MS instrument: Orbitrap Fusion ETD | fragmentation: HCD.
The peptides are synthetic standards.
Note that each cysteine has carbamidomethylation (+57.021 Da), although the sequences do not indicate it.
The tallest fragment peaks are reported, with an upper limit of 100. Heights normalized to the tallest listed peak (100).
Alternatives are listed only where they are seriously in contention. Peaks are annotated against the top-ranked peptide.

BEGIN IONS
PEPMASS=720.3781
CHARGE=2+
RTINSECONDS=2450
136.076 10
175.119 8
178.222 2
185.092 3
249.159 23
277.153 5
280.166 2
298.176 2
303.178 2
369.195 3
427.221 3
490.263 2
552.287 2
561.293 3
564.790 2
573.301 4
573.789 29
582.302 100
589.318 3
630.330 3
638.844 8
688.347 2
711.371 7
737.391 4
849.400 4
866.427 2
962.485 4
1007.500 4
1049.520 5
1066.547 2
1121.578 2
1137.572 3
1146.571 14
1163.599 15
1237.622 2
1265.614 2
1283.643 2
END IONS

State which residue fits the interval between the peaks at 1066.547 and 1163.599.
Subtraction gives 97.052, which matches the residue mass of proline (P) (97.053).

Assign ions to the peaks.
175.119 y1, 303.178 y2, 737.391 y5, 369.195 y5^2, 866.427 y6, 490.263 y7^2, 1066.547 y8, 1163.599 y9, 582.302 y9^2, 638.844 y10^2, 277.153 b2, 1137.572 b9, 1265.614 b10, 589.318 y4-NH3, 849.400 y6-NH3, 962.485 y7-NH3, 1049.520 y8-NH3, 1146.571 y9-NH3, 573.301 y9-H2O^2, 573.789 y9-NH3^2, 630.330 y10-NH3^2, 249.159 a2, 1237.622 a10, 711.371 precursor-H2O^2, 185.092 int(PS), 280.166 int(LPS-H2O), 298.176 int(LPS), 427.221 int(PSLE), 136.076 Y immonium

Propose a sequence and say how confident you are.
YLPSLEMFRQR (99%)

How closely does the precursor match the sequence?
The m/z should be 720.3768 in theory, so the error is +1.8 ppm.

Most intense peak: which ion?
At m/z 582.302 the ion is y9^2, which denotes the last 9 residues (PSLEMFRQR), charge 2+.